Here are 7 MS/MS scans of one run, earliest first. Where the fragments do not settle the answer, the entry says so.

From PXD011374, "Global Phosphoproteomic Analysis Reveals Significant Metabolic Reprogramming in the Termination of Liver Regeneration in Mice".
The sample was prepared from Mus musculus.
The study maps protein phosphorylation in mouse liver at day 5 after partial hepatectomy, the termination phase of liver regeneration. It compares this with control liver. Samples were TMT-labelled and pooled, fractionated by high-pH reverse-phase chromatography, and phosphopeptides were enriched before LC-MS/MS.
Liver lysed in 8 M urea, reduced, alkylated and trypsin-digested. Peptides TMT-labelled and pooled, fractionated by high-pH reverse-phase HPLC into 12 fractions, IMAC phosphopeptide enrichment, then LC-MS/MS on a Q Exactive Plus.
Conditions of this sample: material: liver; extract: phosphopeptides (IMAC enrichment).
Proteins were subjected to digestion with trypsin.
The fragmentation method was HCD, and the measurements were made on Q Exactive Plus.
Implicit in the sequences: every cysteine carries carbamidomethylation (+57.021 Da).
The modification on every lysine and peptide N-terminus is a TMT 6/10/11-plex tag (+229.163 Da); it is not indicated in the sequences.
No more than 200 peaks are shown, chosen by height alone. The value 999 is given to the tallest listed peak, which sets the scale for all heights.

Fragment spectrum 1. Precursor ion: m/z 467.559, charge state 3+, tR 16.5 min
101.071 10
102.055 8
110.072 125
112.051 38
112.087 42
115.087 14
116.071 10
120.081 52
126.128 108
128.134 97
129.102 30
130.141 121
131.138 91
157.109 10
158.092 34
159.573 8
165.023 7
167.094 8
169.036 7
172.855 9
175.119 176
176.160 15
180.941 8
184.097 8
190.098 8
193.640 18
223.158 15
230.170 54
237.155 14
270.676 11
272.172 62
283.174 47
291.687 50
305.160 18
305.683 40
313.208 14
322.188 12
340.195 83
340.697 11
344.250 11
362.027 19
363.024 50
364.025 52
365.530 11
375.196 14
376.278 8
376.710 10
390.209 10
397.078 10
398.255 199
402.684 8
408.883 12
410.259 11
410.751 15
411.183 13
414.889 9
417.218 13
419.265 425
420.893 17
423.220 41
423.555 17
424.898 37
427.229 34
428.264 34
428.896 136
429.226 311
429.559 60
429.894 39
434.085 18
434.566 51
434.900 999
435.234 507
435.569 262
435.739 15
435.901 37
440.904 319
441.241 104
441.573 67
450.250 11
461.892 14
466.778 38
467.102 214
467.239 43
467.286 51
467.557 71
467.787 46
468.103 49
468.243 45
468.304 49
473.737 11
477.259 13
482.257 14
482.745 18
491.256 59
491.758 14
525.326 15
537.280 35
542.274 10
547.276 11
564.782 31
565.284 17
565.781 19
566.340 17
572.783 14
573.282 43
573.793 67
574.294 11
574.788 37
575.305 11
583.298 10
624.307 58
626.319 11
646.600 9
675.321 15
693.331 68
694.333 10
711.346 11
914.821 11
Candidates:
  RSHS[Phospho]SSQFR (very likely)
Annotation:
* 434.900 = precursor-98(3+)
* 435.234 = precursor-98(3+) isotope
* 435.569 = precursor-98(3+) 2nd isotope
* 175.119 = y1
* 110.072 = immonium H
* 130.141 = reporter
* 126.128 = reporter
* 128.134 = reporter
* 131.138 = reporter
* 340.195 = b4-98(2+)
* 467.557 = precursor(3+)
* 693.331 = y6-98
* 491.256 = b7-98(2+)
* 624.307 = y5
* 230.170 = tag ion
* 120.081 = immonium F
* 112.087 = immonium R-17
* 305.683 = b3(2+)
* 435.901 = precursor-98(3+) 3rd isotope
* 537.280 = y4
* 427.229 = b6-98(2+)
* 158.092 = y1-17
* 193.640 = b1(2+)
* 305.160 = y2-17
* 491.758 = b7-98(2+) isotope
* 237.155 = b2(2+)
* 461.892 = precursor-17(3+)
* 322.188 = y2
* 450.250 = y3
* 340.697 = b4-98(2+) isotope
* 694.333 = y6-98 isotope
* 157.109 = y1-18
* 101.071 = immonium Q

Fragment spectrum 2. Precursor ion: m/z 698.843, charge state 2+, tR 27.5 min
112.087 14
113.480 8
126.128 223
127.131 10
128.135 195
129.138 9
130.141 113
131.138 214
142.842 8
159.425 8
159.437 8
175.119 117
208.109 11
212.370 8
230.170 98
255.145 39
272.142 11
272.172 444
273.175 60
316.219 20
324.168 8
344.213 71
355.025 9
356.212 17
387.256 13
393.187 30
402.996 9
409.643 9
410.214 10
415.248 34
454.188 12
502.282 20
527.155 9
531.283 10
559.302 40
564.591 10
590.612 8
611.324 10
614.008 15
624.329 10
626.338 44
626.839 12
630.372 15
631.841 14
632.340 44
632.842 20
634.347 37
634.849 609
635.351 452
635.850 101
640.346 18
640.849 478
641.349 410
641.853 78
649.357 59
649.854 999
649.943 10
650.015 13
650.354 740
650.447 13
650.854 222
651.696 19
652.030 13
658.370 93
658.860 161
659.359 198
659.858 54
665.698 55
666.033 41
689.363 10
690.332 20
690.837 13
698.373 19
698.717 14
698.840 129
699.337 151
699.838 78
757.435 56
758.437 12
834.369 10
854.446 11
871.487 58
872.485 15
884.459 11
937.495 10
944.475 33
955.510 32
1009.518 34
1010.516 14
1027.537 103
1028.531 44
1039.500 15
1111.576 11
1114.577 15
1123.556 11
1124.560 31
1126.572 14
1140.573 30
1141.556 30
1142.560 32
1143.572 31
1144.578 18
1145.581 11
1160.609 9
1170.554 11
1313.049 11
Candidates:
  NASGVVNSS[Phospho]PR (very likely)
Annotation:
* 649.854 = precursor-98(2+)
* 650.354 = precursor-98(2+) isotope
* 272.172 = y2
* 126.128 = reporter
* 650.854 = precursor-98(2+) 2nd isotope
* 131.138 = reporter
* 128.135 = reporter
* 699.337 = precursor(2+) isotope
* 698.840 = precursor(2+)
* 175.119 = y1
* 130.141 = reporter
* 1027.537 = b9-98
* 230.170 = tag ion
* 658.370 = b5
* 699.838 = precursor(2+) 2nd isotope
* 344.213 = b1
* 273.175 = y2 isotope
* 871.487 = b7
* 757.435 = b6
* 1028.531 = b9-98 isotope
* 559.302 = b4
* 255.145 = y2-17
* 415.248 = b2
* 316.219 = a1
* 502.282 = b3
* 690.332 = precursor-17(2+)
* 872.485 = b7 isotope
* 630.372 = a5
* 112.087 = immonium R-17
* 387.256 = a2
* 690.837 = precursor-17(2+) isotope
* 758.437 = b6 isotope
* 884.459 = y9-98
* 127.131 = reporter
* 129.138 = reporter

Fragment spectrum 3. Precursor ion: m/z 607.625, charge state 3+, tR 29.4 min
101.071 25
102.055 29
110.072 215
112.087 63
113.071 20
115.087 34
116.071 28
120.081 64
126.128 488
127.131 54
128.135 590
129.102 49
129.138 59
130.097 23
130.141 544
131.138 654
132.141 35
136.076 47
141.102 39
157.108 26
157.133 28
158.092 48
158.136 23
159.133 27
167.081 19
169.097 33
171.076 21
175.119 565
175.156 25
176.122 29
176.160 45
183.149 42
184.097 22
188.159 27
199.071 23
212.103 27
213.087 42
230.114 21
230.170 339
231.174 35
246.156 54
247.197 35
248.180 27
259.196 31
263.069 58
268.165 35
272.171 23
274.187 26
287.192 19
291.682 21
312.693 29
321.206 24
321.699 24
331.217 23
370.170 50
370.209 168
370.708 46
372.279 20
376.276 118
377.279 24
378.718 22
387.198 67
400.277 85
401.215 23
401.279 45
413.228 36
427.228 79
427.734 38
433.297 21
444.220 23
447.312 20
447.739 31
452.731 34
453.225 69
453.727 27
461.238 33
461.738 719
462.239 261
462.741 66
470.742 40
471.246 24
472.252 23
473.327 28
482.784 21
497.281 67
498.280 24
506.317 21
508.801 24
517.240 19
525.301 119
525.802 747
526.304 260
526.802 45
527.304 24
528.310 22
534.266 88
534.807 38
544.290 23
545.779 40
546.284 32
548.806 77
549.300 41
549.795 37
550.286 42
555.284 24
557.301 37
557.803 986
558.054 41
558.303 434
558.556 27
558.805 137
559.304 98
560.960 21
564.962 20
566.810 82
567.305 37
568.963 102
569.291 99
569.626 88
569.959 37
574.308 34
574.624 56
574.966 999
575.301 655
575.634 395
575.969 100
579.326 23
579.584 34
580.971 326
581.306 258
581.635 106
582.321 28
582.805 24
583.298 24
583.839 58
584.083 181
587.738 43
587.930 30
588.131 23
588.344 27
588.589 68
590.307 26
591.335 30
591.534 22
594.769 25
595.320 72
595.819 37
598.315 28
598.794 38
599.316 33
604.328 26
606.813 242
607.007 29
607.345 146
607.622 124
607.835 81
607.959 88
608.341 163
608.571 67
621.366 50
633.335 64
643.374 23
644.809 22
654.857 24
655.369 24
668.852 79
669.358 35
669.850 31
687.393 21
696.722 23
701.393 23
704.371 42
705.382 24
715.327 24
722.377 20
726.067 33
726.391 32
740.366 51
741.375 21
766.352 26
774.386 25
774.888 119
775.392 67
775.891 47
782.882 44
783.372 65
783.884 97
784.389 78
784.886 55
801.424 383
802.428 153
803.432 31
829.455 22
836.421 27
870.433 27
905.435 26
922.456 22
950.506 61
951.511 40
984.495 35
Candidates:
  THRDNS[Phospho]PAVFPDR (near certain)
Annotation:
* 574.966 = precursor-98(3+)
* 461.738 = b6-98(2+)
* 575.301 = precursor-98(3+) isotope
* 131.138 = reporter
* 128.135 = reporter
* 175.119 = y1
* 130.141 = reporter
* 126.128 = reporter
* 575.634 = precursor-98(3+) 2nd isotope
* 801.424 = y7
* 230.170 = tag ion
* 462.239 = b6-98(2+) isotope
* 110.072 = immonium H
* 370.209 = b4(2+)
* 802.428 = y7 isotope
* 607.622 = precursor(3+)
* 774.888 = b12-98(2+)
* 575.969 = precursor-98(3+) 3rd isotope
* 607.959 = precursor(3+) isotope
* 534.266 = y4
* 668.852 = b10-98(2+)
* 427.228 = b5(2+)
* 595.320 = b9-98(2+)
* 775.392 = b12-98(2+) isotope
* 387.198 = y3
* 462.741 = b6-98(2+) 2nd isotope
* 120.081 = immonium F
* 633.335 = y5
* 112.087 = immonium R-17
* 129.138 = reporter
* 127.131 = reporter
* 370.170 = y3-17
* 158.092 = y1-17
* 775.891 = b12-98(2+) 2nd isotope
* 370.708 = b4(2+) isotope
* 704.371 = y6
* 213.087 = int PD
* 545.779 = b8-98(2+)
* 141.102 = int PA-28
* 427.734 = b5(2+) isotope
* 595.819 = b9-98(2+) isotope
* 984.495 = y9-98
* 231.174 = tag ion isotope
* 669.358 = b10-98(2+) isotope
* 268.165 = int PAV
* 132.141 = reporter isotope
* 169.097 = int PA
* 546.284 = b8-98(2+) isotope
* 803.432 = y7 2nd isotope
* 312.693 = b3(2+)
* 176.122 = y1 isotope
* 836.421 = b5-17
* 157.108 = y1-18
* 594.769 = b8(2+)
* 331.217 = b1
* 401.215 = y7(2+)
* 722.377 = b4-17
* 517.240 = y4-17

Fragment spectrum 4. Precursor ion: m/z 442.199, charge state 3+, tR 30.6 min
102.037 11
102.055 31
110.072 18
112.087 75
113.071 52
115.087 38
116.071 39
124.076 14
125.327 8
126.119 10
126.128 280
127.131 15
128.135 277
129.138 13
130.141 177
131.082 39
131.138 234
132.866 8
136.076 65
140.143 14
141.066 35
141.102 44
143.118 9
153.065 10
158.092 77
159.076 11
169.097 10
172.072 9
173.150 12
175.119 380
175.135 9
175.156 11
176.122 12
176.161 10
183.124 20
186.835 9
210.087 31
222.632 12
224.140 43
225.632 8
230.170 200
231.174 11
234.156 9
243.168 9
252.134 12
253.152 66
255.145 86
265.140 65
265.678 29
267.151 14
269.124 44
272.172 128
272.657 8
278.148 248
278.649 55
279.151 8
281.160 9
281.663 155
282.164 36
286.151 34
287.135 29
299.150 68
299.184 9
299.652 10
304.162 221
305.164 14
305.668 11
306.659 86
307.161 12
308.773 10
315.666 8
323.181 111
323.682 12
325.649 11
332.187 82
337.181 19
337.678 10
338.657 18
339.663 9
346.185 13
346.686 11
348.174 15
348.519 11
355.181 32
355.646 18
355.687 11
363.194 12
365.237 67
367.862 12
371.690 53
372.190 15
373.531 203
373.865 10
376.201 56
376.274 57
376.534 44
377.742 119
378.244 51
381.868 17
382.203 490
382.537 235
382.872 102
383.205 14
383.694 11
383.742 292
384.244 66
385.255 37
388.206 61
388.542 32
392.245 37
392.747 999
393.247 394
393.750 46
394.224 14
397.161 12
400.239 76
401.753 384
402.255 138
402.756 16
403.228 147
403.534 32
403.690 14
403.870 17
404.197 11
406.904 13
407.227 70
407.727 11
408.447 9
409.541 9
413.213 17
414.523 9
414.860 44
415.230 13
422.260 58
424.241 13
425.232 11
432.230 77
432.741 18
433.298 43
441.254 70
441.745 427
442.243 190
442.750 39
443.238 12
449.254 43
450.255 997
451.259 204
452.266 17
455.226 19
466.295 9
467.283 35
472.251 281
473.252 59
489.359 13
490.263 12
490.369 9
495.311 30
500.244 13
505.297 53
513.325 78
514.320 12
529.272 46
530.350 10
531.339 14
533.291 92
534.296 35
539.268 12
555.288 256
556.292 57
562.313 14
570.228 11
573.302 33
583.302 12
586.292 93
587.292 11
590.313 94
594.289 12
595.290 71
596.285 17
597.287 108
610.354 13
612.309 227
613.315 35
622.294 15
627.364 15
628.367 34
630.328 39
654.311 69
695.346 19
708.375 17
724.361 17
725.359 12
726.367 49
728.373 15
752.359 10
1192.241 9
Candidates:
  YGM[Oxidation]GTS[Phospho]VER (very likely)
Annotation:
* 450.255 = b2
* 175.119 = y1
* 472.251 = y4-98
* 126.128 = reporter
* 128.135 = reporter
* 131.138 = reporter
* 304.162 = y2
* 451.259 = b2 isotope
* 230.170 = tag ion
* 130.141 = reporter
* 403.228 = y3
* 597.287 = b3
* 590.313 = b4-64
* 533.291 = b3-64
* 158.092 = y1-17
* 112.087 = immonium R-17
* 654.311 = b4
* 365.237 = a1
* 136.076 = immonium Y
* 473.252 = y4-98 isotope
* 422.260 = a2
* 534.296 = b3-64 isotope
* 286.151 = y2-18
* 573.302 = y5-98
* 102.055 = immonium E
* 287.135 = y2-17
* 355.646 = y6-18(2+)
* 452.266 = b2 2nd isotope
* 127.131 = reporter
* 305.164 = y2 isotope
* 129.138 = reporter
* 176.122 = y1 isotope
* 570.228 = y4
* 231.174 = tag ion isotope
* 126.119 = reporter
* 409.541 = precursor-98(3+)
* 315.666 = y6-98(2+)

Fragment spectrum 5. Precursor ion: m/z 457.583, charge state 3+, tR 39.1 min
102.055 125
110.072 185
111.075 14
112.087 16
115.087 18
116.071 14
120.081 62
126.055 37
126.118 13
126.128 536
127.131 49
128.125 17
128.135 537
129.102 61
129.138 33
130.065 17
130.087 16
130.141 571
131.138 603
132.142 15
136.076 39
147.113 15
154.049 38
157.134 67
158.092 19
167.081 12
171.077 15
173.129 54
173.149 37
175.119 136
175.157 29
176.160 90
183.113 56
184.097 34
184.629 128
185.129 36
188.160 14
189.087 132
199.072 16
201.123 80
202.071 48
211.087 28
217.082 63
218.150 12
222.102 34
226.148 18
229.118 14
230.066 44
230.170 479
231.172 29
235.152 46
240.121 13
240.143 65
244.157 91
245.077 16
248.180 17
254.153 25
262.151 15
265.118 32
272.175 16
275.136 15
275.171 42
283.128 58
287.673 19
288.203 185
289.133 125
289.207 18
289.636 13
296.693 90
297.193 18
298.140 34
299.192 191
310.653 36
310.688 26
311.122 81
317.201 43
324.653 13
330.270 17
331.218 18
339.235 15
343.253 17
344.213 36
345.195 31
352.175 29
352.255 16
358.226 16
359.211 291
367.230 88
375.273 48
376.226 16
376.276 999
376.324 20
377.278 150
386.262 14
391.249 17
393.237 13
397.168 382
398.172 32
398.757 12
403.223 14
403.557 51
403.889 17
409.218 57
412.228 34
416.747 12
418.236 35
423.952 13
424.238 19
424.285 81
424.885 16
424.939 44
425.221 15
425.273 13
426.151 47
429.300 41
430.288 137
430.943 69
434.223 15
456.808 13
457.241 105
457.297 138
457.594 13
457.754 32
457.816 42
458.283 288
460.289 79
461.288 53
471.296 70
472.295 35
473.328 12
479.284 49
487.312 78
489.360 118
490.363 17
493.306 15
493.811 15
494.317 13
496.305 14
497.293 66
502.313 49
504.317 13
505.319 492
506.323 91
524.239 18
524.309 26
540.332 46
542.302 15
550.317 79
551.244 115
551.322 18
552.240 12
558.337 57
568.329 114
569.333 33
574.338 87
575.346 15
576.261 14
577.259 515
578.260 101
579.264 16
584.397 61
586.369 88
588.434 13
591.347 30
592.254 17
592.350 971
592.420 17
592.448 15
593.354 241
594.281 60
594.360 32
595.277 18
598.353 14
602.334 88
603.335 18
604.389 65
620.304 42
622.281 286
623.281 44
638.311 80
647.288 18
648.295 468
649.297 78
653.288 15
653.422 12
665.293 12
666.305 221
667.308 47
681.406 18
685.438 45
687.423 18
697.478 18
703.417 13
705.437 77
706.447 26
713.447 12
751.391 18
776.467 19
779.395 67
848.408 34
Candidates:
  S[Phospho]PTALSEK (near certain)
Annotation:
* 376.276 = y1
* 592.350 = y3
* 131.138 = reporter
* 130.141 = reporter
* 128.135 = reporter
* 126.128 = reporter
* 577.259 = b3-18
* 505.319 = y2
* 230.170 = tag ion
* 648.295 = b4-18
* 397.168 = b1
* 593.354 = y3 isotope
* 666.305 = b4
* 377.278 = y1 isotope
* 189.087 = int SE-28
* 102.055 = immonium E
* 568.329 = b4-98
* 578.260 = b3-18 isotope
* 244.157 = y2-18(2+)
* 506.323 = y2 isotope
* 574.338 = y3-18
* 201.123 = int LS
* 638.311 = a4
* 487.312 = y2-18
* 649.297 = b4-18 isotope
* 705.437 = y4
* 157.134 = int AL-28
* 779.395 = b5
* 497.293 = b3-98
* 217.082 = int SE
* 183.113 = int LS-18
* 173.129 = int LS-28
* 127.131 = reporter
* 667.308 = b4 isotope
* 344.213 = y4-18(2+)
* 185.129 = int AL
* 848.408 = b6-18
* 569.333 = b4-98 isotope
* 129.138 = reporter
* 398.172 = b1 isotope
* 594.360 = y3 2nd isotope
* 231.172 = tag ion isotope
* 287.673 = y3-18(2+)
* 776.467 = y5
* 687.423 = y4-18
* 751.391 = a5
* 128.125 = reporter
* 199.072 = int SE-18
* 579.264 = b3-18 2nd isotope
* 132.142 = reporter isotope
* 575.346 = y3-18 isotope
* 126.118 = reporter

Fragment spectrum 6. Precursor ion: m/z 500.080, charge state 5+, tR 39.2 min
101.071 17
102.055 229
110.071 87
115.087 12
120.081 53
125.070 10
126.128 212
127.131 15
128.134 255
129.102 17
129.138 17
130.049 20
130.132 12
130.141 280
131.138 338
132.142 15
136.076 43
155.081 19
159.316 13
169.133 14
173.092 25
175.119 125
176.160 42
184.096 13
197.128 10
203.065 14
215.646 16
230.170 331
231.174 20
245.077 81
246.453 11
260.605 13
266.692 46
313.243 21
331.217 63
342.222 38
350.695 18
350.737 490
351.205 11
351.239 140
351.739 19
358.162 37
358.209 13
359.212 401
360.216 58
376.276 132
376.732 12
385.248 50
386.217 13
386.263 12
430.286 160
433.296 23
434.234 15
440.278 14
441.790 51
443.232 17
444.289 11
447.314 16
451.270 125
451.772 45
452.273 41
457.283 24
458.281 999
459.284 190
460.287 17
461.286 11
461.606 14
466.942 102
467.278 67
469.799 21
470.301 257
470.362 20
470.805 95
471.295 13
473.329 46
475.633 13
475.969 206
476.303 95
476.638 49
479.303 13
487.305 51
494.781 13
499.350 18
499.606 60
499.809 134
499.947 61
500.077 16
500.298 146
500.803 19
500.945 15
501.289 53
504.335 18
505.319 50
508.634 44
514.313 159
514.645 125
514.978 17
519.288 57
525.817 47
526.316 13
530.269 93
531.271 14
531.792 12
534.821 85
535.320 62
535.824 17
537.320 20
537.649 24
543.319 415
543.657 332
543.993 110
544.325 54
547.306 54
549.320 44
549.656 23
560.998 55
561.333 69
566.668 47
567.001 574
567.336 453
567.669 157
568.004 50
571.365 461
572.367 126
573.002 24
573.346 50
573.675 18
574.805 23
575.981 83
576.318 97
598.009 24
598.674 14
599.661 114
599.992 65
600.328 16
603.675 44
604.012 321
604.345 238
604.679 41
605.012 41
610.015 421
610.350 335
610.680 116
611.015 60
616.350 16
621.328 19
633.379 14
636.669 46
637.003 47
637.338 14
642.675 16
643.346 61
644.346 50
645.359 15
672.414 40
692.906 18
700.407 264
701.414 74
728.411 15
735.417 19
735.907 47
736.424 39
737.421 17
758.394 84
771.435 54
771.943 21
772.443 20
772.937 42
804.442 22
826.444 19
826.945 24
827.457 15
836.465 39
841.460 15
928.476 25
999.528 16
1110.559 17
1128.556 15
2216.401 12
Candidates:
  EVIEASDKEGLS[Phospho]PAKR (near certain)
Annotation:
* 458.281 = b2
* 350.737 = y4(2+)
* 571.365 = b3
* 359.212 = b1
* 131.138 = reporter
* 230.170 = tag ion
* 130.141 = reporter
* 700.407 = b4
* 470.301 = y7-98(2+)
* 128.134 = reporter
* 102.055 = immonium E
* 126.128 = reporter
* 459.284 = b2 isotope
* 430.286 = a2
* 351.239 = y4(2+) isotope
* 572.367 = b3 isotope
* 175.119 = y1
* 599.661 = y12(3+)
* 576.318 = y11(3+) isotope
* 470.805 = y7-98(2+) isotope
* 534.821 = y8-98(2+)
* 575.981 = y11(3+)
* 701.414 = b4 isotope
* 599.992 = y12(3+) isotope
* 331.217 = a1
* 535.320 = y8-98(2+) isotope
* 360.216 = b1 isotope
* 519.288 = y7(2+)
* 544.325 = int KEG
* 441.790 = y6-98(2+)
* 487.305 = int KE
* 385.248 = y5-98(2+)
* 266.692 = y2(2+)
* 672.414 = a4
* 342.222 = y4-17(2+)
* 574.805 = y8-18(2+)
* 231.174 = tag ion isotope
* 351.739 = y4(2+) 2nd isotope
* 460.287 = b2 2nd isotope
* 129.138 = reporter
* 535.824 = y8-98(2+) 2nd isotope
* 600.328 = y12(3+) 2nd isotope
* 500.077 = precursor(5+)
* 642.675 = y13(3+)
* 434.234 = y5(2+)
* 132.142 = reporter isotope
* 127.131 = reporter
* 203.065 = int SD
* 526.316 = int KEG-18
* 130.132 = reporter

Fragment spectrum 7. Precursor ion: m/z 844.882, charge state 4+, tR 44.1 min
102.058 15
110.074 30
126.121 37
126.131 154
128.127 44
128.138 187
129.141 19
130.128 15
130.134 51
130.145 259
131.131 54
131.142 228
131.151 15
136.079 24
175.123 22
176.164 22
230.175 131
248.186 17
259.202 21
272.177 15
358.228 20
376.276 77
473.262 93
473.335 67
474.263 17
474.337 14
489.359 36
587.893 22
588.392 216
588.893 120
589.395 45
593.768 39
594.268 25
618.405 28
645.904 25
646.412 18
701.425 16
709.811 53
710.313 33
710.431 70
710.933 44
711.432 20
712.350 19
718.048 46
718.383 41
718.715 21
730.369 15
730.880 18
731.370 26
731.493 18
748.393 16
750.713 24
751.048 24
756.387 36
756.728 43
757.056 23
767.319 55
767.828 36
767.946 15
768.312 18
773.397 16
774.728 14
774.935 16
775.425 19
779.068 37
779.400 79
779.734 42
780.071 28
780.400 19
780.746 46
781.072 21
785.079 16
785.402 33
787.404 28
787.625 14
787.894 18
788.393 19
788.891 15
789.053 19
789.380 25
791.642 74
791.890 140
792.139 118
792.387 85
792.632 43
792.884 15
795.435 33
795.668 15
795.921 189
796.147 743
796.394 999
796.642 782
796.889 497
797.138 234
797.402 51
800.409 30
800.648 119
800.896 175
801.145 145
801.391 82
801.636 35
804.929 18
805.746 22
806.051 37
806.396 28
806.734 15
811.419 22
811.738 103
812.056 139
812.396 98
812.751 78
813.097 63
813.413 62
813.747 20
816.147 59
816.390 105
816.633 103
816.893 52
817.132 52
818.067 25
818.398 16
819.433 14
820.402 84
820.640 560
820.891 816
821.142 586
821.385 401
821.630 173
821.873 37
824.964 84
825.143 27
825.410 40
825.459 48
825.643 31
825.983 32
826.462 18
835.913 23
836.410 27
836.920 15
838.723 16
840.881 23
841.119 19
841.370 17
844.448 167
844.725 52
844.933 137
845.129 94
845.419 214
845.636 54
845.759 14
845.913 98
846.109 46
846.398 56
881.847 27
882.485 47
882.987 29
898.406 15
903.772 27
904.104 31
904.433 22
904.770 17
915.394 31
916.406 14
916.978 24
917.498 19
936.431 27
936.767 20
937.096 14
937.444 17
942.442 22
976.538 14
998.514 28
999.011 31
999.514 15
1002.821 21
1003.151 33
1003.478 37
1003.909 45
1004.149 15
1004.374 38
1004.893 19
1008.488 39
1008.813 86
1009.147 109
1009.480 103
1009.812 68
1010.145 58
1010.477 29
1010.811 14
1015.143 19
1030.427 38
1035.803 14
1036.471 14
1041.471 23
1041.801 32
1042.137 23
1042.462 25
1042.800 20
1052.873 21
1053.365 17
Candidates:
  QNGSNDS[Phospho]DRYS[Phospho]DNDEDSKIELK (long shot)
  QNGS[Phospho]NDSDRYS[Phospho]DNDEDSKIELK (long shot)
  QNGS[Phospho]NDS[Phospho]DRYSDNDEDSKIELK (long shot)
  QNGSNDSDRY[Phospho]S[Phospho]DNDEDSKIELK (long shot)
The fragments leave the site open.
Annotation for the leading candidate:
* 130.145 = reporter
* 131.142 = reporter
* 588.392 = y6(2+)
* 128.138 = reporter
* 126.131 = reporter
* 588.893 = y6(2+) isotope
* 820.402 = precursor-98(4+)
* 824.964 = y10(2+)
* 376.276 = y1
* 710.431 = y8(2+)
* 131.131 = reporter
* 130.134 = reporter
* 825.459 = y10(2+) isotope
* 882.485 = y11(2+)
* 589.395 = y6(2+) 2nd isotope
* 128.127 = reporter
* 710.933 = y8(2+) isotope
* 126.121 = reporter
* 489.359 = y2
* 999.011 = y13-98(2+) isotope
* 882.987 = y11(2+) isotope
* 618.405 = y3
* 998.514 = y13-98(2+)
* 645.904 = y7(2+)
* 916.978 = y12-98(2+)
* 136.079 = immonium Y
* 750.713 = y14(3+)
* 751.048 = y14(3+) isotope
* 711.432 = y8(2+) 2nd isotope
* 358.228 = b1
* 789.053 = y15(3+)
* 712.350 = b5-18
* 129.141 = reporter
* 646.412 = y7(2+) isotope
* 731.493 = y4
* 701.425 = y8-18(2+)
* 130.128 = reporter
* 730.369 = b5
* 999.514 = y13-98(2+) 2nd isotope
* 131.151 = reporter
* 767.946 = y9(2+)